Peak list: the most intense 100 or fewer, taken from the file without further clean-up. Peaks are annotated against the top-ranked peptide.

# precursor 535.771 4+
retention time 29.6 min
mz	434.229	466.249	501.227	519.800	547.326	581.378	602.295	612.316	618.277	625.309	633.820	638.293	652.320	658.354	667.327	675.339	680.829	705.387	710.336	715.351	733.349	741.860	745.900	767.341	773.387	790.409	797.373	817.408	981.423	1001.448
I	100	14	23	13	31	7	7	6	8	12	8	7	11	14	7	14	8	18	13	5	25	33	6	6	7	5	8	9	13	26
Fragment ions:
434.229 y4
547.326 y5 +I
790.409 y7 +DQ
981.423 b8
733.349 b12²⁺
797.373 b13²⁺ +Q
658.354 y6-NH3
773.387 y7-NH3
667.327 b11-NH3²⁺
Best candidate: DTYKTEQDKLQDQISTAR (prob. 0.90)
Share of listed intensity explained: 45%; Cleavages seen: 5 of 17; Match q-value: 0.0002; Precursor neutral mass: 2139.055 Da; Residues whose order the peaks leave open: D1-D8, K9-Q11, S15-R18

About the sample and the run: The sample is from Arabidopsis thaliana. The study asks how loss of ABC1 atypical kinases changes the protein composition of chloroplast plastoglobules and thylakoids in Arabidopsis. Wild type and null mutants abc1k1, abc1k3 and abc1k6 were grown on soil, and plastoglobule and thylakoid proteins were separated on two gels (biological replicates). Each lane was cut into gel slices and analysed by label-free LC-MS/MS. Sample details: strain: Col-0; time: 2.5 weeks growth; medium: soil, 16 hour photoperiod. Proteins were subjected to digestion with trypsin. The data come from Q Exactive.